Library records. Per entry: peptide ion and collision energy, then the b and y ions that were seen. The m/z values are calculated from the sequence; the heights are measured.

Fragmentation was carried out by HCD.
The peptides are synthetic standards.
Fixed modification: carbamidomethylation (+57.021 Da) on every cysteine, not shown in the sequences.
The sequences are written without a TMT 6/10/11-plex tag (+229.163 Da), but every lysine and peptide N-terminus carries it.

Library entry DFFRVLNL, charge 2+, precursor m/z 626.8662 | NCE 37
132.102 (6) y1;
246.145 (12) y2;
345.197 (39) b1;
398.221 (29) b4++;
447.755 (100) b5++;
492.266 (25) b2;
504.297 (24) b6++;
561.319 (25) b7++;
639.334 (12) b3;
761.467 (9) y6;
795.435 (7) b4;
894.503 (12) b5;
908.535 (28) y7

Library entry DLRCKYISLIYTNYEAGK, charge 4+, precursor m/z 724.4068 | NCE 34
217.152 (4) y2++;
345.197 (17) b1;
376.276 (22) y1;
433.297 (76) y2;
458.281 (3) b2;
498.955 (7) b8+++;
504.334 (100) y3;
536.650 (14) b9+++;
566.339 (2) b5++;
574.344 (29) b10+++;
614.382 (3) b3;
628.699 (25) b11+++;
633.377 (51) y4;
647.871 (3) b6++;
662.381 (24) b12+++;
700.396 (36) b13+++;
704.413 (7) b7++;
747.929 (19) b8++;
754.750 (8) b14+++;
796.440 (19) y5;
797.764 (8) b15+++;
804.471 (43) b9++;
861.013 (39) b10++;
910.483 (8) y6;
942.544 (15) b11++;
993.068 (7) b12++;
1011.531 (4) y7;
1050.090 (22) b13++;
1131.621 (2) b14++;
1174.594 (2) y8

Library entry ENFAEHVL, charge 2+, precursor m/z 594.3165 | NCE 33
231.170 (3) y2;
359.213 (1) b1;
368.229 (5) y3;
473.256 (2) b2;
479.235 (100) b6++;
528.769 (19) b7++;
620.324 (5) b3;
691.361 (8) b4;
820.404 (50) b5;
957.463 (4) b6

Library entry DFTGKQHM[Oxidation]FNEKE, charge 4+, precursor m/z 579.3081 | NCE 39
345.197 (9) b1;
424.908 (16) b7+++;
473.920 (4) b8+++;
492.266 (10) b2;
504.300 (42) b5++;
505.318 (20) y2;
568.329 (100) b6++;
593.313 (3) b3;
634.361 (11) y3;
636.859 (20) b7++;
650.335 (2) b4;
748.404 (17) y4;
895.472 (13) y5;
905.453 (2) b11++

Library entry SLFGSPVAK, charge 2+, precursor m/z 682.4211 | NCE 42
317.202 (100) b1;
322.221 (2) y4++;
376.276 (53) y1;
430.286 (54) b2;
447.313 (49) y2;
546.381 (5) y3;
577.355 (23) b3;
634.376 (24) b4;
643.434 (48) y4;
721.408 (28) b5;
730.466 (10) y5;
787.488 (16) y6;
818.461 (2) b6;
917.529 (9) b7;
934.556 (11) y7;
988.567 (5) b8;
1047.640 (4) y8

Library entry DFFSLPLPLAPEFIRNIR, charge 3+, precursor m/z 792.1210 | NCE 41
175.119 (31) y1;
288.203 (4) y2;
345.197 (44) b1;
402.246 (8) y3;
409.753 (7) y6++;
492.266 (36) b2;
522.801 (14) y8++;
558.320 (8) y9++;
614.862 (1) y10++;
639.334 (41) b3;
663.388 (23) y11++;
719.930 (2) y12++;
726.366 (100) b4;
768.456 (7) y13++;
818.500 (3) y6;
839.450 (69) b5;
868.515 (2) y15++;
936.503 (8) b6;
1015.583 (2) y17++;
1044.595 (13) y8;
1049.587 (14) b7;
1115.632 (3) y9;
1228.716 (2) y10;
1325.769 (8) y11;
1535.906 (2) y13

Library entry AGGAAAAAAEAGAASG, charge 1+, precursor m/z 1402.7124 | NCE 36
301.207 (19) b1;
358.229 (11) b2;
415.250 (22) b3;
486.287 (56) b4;
557.324 (81) b5;
628.362 (100) b6;
699.399 (88) b7;
770.436 (69) b8;
841.473 (41) b9;
970.516 (38) b10;
1041.553 (13) b11;
1098.574 (16) b12;
1169.611 (9) b13;
1240.648 (3) b14